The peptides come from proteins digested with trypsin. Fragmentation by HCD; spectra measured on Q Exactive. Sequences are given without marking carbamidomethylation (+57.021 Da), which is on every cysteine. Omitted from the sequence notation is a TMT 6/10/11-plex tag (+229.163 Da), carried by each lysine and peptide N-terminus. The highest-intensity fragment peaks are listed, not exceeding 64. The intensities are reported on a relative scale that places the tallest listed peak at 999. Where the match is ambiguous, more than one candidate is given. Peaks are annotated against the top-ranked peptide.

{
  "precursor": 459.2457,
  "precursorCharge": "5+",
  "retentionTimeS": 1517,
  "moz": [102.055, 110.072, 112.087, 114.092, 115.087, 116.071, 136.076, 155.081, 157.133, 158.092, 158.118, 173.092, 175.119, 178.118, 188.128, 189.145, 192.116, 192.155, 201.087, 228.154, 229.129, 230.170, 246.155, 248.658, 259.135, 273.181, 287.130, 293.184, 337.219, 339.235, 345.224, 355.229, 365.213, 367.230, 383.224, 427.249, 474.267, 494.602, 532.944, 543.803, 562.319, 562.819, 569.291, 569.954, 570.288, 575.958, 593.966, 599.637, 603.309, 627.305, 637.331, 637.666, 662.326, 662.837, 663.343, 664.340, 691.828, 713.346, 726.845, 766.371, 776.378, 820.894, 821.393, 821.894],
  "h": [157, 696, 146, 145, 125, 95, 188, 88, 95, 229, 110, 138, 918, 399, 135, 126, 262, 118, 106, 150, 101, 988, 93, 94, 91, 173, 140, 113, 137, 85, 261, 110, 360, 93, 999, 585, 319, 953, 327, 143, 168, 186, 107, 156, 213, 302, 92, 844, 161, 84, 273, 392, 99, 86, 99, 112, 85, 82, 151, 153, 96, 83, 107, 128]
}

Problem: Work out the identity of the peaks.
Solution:
* 102.055 = imm(E)
* 110.072 = imm(H)
* 112.087 = imm(R-NH3)
* 136.076 = imm(Y)
* 158.092 = y1-NH3
* 173.092 = int(AE-CO)
* 175.119 = y1
* 192.116 = b1^2+
* 201.087 = int(AE)
* 229.129 = y2-NH3
* 230.170 = tag ion
* 246.155 = y2
* 248.658 = b2^2+
* 345.224 = y3
* 355.229 = a1
* 383.224 = b1
* 427.249 = y8^3+
* 474.267 = y4
* 494.602 = y10^3+
* 532.944 = y11^3+
* 562.319 = y7^2+
* 562.819 = y7^2+ iso1
* 575.958 = y12^3+
* 599.637 = y13^3+
* 603.309 = y5
* 637.331 = y14^3+
* 637.666 = y14^3+ iso1
* 766.371 = y6

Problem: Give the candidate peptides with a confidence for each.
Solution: H(+15.99)IAEDSDRKYEEVAR, 90%

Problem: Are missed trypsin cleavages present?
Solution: The missed-cleavage count is 2, with no cut after R8 and K9.

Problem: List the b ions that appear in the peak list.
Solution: b1 and b2.

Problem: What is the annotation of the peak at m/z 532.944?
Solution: The ion observed at m/z 532.944 is y11^3+. It represents the last 11 residues (DSDRKYEEVAR), charge 3+.

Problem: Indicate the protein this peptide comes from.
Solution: Tropomyosin beta chain (Tpm2, P58774), residues 153 to 167.